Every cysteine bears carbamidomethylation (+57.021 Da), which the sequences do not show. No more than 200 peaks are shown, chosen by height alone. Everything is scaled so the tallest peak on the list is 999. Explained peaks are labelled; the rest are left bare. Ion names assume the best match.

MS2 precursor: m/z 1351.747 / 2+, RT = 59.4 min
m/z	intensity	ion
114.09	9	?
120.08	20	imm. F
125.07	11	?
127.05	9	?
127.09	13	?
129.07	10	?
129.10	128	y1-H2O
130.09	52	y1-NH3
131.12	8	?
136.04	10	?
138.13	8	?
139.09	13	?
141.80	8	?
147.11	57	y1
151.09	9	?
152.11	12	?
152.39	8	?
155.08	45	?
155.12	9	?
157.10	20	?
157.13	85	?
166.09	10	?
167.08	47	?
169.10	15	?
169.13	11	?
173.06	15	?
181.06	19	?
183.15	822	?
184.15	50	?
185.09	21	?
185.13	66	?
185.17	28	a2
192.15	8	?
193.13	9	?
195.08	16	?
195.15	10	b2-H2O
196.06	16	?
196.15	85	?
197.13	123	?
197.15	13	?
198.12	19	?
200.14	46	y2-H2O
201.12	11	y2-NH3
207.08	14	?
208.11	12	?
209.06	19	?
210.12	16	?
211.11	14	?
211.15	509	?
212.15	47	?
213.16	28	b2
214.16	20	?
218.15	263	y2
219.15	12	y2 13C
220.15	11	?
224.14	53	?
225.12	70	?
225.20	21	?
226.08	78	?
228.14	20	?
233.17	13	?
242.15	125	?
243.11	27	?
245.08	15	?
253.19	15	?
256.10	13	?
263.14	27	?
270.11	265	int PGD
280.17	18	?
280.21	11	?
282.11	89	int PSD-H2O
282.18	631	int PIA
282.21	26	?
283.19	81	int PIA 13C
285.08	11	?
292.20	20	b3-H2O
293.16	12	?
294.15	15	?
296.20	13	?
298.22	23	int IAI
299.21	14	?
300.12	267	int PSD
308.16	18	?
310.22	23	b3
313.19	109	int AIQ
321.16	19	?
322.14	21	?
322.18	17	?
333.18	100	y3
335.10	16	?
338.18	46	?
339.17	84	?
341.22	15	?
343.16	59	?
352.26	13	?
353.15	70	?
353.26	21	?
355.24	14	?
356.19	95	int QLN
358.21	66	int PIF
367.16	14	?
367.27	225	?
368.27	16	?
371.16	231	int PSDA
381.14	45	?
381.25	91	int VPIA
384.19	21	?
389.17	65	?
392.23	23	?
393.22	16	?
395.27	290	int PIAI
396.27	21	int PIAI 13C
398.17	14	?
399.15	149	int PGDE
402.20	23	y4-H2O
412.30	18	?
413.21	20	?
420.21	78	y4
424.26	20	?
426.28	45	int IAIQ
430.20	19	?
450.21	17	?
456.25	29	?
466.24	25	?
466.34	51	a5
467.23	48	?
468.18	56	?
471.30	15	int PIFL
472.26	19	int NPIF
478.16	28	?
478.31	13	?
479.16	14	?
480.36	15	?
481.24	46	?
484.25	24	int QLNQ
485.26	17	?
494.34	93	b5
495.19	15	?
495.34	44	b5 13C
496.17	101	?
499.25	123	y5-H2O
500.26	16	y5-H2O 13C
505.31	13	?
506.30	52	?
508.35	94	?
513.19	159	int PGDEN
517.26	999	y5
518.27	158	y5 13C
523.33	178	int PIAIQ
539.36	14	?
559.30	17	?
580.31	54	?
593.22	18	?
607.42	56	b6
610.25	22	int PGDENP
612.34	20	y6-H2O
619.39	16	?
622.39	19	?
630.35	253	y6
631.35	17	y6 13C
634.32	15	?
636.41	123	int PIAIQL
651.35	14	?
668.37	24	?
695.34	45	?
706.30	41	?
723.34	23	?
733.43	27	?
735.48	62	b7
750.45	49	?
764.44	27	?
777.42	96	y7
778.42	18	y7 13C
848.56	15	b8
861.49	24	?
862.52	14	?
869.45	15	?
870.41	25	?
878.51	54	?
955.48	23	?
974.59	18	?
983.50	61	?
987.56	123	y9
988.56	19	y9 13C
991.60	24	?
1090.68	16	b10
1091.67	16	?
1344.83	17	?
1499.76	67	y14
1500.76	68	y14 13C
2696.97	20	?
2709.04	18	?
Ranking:
- IVPIAIQLNQIPGDENPIFLPSDAK (98%)
Mods: none
Molecular formula: C124H200N30O37
Calculated mass: 2701.4691 Da
Explained intensity: 55%
Source protein: Polyunsaturated fatty acid 5-lipoxygenase (ALOX5, P09917)
Location: 321-345
Measured neutral mass: 2701.479 Da

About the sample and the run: Source organism: Homo sapiens. The enzyme used for digestion was trypsin. The data were collected using HCD fragmentation.